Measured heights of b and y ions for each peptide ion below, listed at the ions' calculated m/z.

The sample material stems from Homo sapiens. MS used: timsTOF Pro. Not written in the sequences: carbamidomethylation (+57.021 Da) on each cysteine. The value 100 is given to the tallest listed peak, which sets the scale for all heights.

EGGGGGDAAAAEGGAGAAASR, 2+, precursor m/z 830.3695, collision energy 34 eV
1. productMz=988.481 | ab=7 | id=y12
2. productMz=917.444 | ab=100 | id=y11
3. productMz=814.333 | ab=16 | id=b11
4. productMz=743.295 | ab=7 | id=b10
5. productMz=717.364 | ab=46 | id=y9
6. productMz=601.221 | ab=79 | id=b8
7. productMz=530.184 | ab=64 | id=b7

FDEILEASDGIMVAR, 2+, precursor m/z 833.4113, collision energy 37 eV
1. productMz=1161.593 | ab=33 | id=y11
2. productMz=1048.509 | ab=64 | id=y10
3. productMz=919.467 | ab=95 | id=y9
4. productMz=905.425 | ab=44 | id=b8
5. productMz=848.429 | ab=69 | id=y8
6. productMz=761.397 | ab=36 | id=y7
7. productMz=646.370 | ab=84 | id=y6
8. productMz=618.313 | ab=100 | id=b5
9. productMz=589.349 | ab=19 | id=y5
10. productMz=505.229 | ab=23 | id=b4
11. productMz=392.145 | ab=79 | id=b3
12. productMz=263.103 | ab=77 | id=b2

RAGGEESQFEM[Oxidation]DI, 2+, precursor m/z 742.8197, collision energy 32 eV
1. productMz=1353.538 | ab=15 | id=b12
2. productMz=1238.511 | ab=41 | id=b11
3. productMz=1091.475 | ab=72 | id=b10
4. productMz=1014.408 | ab=10 | id=y8
5. productMz=962.433 | ab=38 | id=b9
6. productMz=885.366 | ab=41 | id=y7
7. productMz=815.364 | ab=75 | id=b8
8. productMz=798.334 | ab=22 | id=y6
9. productMz=687.306 | ab=100 | id=b7
10. productMz=670.275 | ab=25 | id=y5
11. productMz=600.274 | ab=32 | id=b6
12. productMz=523.207 | ab=76 | id=y4
13. productMz=471.231 | ab=68 | id=b5
14. productMz=394.164 | ab=57 | id=y3
15. productMz=247.129 | ab=53 | id=y2

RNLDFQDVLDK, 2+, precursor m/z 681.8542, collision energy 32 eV
1. productMz=1101.569 | ab=44 | id=b9
2. productMz=988.485 | ab=76 | id=b8
3. productMz=979.473 | ab=30 | id=y8
4. productMz=889.416 | ab=80 | id=b7
5. productMz=864.446 | ab=70 | id=y7
6. productMz=774.389 | ab=47 | id=b6
7. productMz=717.378 | ab=80 | id=y6
8. productMz=646.331 | ab=44 | id=b5
9. productMz=499.262 | ab=95 | id=b4
10. productMz=474.292 | ab=56 | id=y4
11. productMz=384.235 | ab=75 | id=b3
12. productMz=375.224 | ab=100 | id=y3
13. productMz=262.140 | ab=88 | id=y2

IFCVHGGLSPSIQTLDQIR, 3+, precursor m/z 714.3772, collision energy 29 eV
1. productMz=1396.704 | ab=17 | id=b13
2. productMz=1268.646 | ab=4 | id=b12
3. productMz=1155.562 | ab=16 | id=b11
4. productMz=1073.595 | ab=19 | id=y9
5. productMz=1014.520 | ab=24 | id=y18++
6. productMz=986.563 | ab=29 | id=y8
7. productMz=984.006 | ab=37 | id=b18++
8. productMz=971.477 | ab=20 | id=b9
9. productMz=940.986 | ab=22 | id=y17++
10. productMz=927.464 | ab=34 | id=b17++
11. productMz=884.445 | ab=13 | id=b8
12. productMz=873.479 | ab=66 | id=y7
13. productMz=863.435 | ab=43 | id=b16++
14. productMz=771.361 | ab=9 | id=b7
15. productMz=749.380 | ab=48 | id=b14++
16. productMz=745.420 | ab=92 | id=y6
17. productMz=714.396 | ab=3 | id=y13++
18. productMz=714.339 | ab=100 | id=b6
19. productMz=698.856 | ab=39 | id=b13++
20. productMz=657.318 | ab=29 | id=b5
21. productMz=644.373 | ab=17 | id=y5
22. productMz=634.826 | ab=44 | id=b12++
23. productMz=629.344 | ab=45 | id=y11++
24. productMz=585.828 | ab=29 | id=y10++
25. productMz=578.284 | ab=37 | id=b11++
26. productMz=537.301 | ab=8 | id=y9++
27. productMz=534.768 | ab=38 | id=b10++
28. productMz=531.289 | ab=54 | id=y4
29. productMz=520.259 | ab=26 | id=b4
30. productMz=493.785 | ab=44 | id=y8++
31. productMz=486.242 | ab=36 | id=b9++
32. productMz=442.726 | ab=28 | id=b8++
33. productMz=437.243 | ab=21 | id=y7++
34. productMz=416.262 | ab=21 | id=y3
35. productMz=373.214 | ab=54 | id=y6++
36. productMz=288.203 | ab=24 | id=y2
37. productMz=261.160 | ab=29 | id=b2

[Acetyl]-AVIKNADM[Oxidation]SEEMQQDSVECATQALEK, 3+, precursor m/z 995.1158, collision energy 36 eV
1. productMz=1377.603 | ab=24 | id=b12
2. productMz=1350.621 | ab=45 | id=y12
3. productMz=1298.054 | ab=56 | id=b23++
4. productMz=1246.562 | ab=99 | id=b11
5. productMz=1117.519 | ab=18 | id=b10
6. productMz=1112.464 | ab=71 | id=b19++
7. productMz=1049.493 | ab=60 | id=y9
8. productMz=1032.448 | ab=70 | id=b18++
9. productMz=998.435 | ab=48 | id=y17++
10. productMz=988.477 | ab=59 | id=b9
11. productMz=920.451 | ab=36 | id=y8
12. productMz=901.445 | ab=100 | id=b8
13. productMz=874.877 | ab=31 | id=b15++
14. productMz=869.393 | ab=71 | id=y15++
15. productMz=817.363 | ab=49 | id=b14++
16. productMz=760.420 | ab=66 | id=y7
17. productMz=689.383 | ab=48 | id=y6
18. productMz=588.335 | ab=49 | id=y5

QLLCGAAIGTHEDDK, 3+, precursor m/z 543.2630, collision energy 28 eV
1. productMz=1113.517 | ab=69 | id=y11
2. productMz=1056.496 | ab=15 | id=y10
3. productMz=985.458 | ab=26 | id=y9
4. productMz=914.421 | ab=50 | id=y8
5. productMz=884.466 | ab=24 | id=b9
6. productMz=827.444 | ab=9 | id=b8
7. productMz=801.337 | ab=100 | id=y7
8. productMz=750.362 | ab=20 | id=y14++
9. productMz=744.316 | ab=47 | id=y6
10. productMz=741.338 | ab=15 | id=b14++
11. productMz=714.360 | ab=30 | id=b7
12. productMz=693.820 | ab=39 | id=y13++
13. productMz=643.323 | ab=21 | id=b6
14. productMz=643.268 | ab=53 | id=y5
15. productMz=637.278 | ab=22 | id=y12++
16. productMz=626.311 | ab=27 | id=b12++
17. productMz=572.286 | ab=26 | id=b5
18. productMz=557.262 | ab=27 | id=y11++
19. productMz=528.751 | ab=35 | id=y10++
20. productMz=515.265 | ab=22 | id=b4
21. productMz=506.209 | ab=64 | id=y4
22. productMz=493.233 | ab=46 | id=y9++
23. productMz=457.714 | ab=41 | id=y8++
24. productMz=401.172 | ab=74 | id=y7++
25. productMz=377.167 | ab=25 | id=y3
26. productMz=372.662 | ab=35 | id=y6++
27. productMz=355.234 | ab=24 | id=b3
28. productMz=322.138 | ab=33 | id=y5++
29. productMz=262.140 | ab=34 | id=y2
30. productMz=242.150 | ab=24 | id=b2

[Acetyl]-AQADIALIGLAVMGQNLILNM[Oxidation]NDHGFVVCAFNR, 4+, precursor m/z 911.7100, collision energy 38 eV
1. productMz=1321.611 | ab=55 | id=y11
2. productMz=1233.577 | ab=48 | id=y21++
3. productMz=1206.584 | ab=32 | id=y10
4. productMz=1178.678 | ab=42 | id=b12
5. productMz=1168.057 | ab=18 | id=y20++
6. productMz=1139.546 | ab=43 | id=y19++
7. productMz=1079.609 | ab=36 | id=b11
8. productMz=1075.517 | ab=70 | id=y18++
9. productMz=1008.572 | ab=24 | id=b10
10. productMz=905.412 | ab=97 | id=y15++
11. productMz=865.435 | ab=68 | id=y7
12. productMz=848.870 | ab=86 | id=y14++
13. productMz=838.467 | ab=29 | id=b8
14. productMz=766.366 | ab=55 | id=y6
15. productMz=725.383 | ab=52 | id=b7
16. productMz=667.298 | ab=48 | id=y5
17. productMz=612.299 | ab=70 | id=b6
18. productMz=541.262 | ab=62 | id=b5
19. productMz=507.267 | ab=43 | id=y4
20. productMz=428.178 | ab=55 | id=b4
21. productMz=313.151 | ab=100 | id=b3